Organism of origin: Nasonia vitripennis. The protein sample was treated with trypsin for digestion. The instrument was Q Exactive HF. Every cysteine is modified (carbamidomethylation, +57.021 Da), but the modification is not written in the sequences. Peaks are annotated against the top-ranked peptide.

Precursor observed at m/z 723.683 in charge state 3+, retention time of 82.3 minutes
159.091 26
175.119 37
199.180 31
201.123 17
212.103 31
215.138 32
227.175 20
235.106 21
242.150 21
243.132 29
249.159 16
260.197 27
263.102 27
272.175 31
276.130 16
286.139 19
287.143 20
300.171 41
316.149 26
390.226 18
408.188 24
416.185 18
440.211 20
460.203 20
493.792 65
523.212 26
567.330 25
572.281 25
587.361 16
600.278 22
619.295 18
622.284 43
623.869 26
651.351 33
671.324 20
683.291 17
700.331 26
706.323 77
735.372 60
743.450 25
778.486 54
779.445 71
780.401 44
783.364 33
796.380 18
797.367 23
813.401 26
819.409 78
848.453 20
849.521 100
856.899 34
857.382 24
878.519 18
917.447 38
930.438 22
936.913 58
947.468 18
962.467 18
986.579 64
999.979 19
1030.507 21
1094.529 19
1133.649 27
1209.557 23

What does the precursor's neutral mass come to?
(m/z − 1.00728) × 3 = 2168.027 Da.

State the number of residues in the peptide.
Residue count: 18.

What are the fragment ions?
mz,ion
260.20,y2 +IK
619.30,y5 +EDD
706.32,y6 +S
819.41,y7 +L
947.47,y8 +Q
1094.53,y9 +F
1209.56,y10 +D
735.37,y12(2+) +IF
242.15,b2 +LQ
700.33,b6
813.40,b7 +I
930.44,y8-NH3
783.36,y13-H2O(2+)
683.29,b6-NH3
796.38,b7-NH3

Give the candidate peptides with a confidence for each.
1) LQENTNIFDFQLSEDDIK | 0.99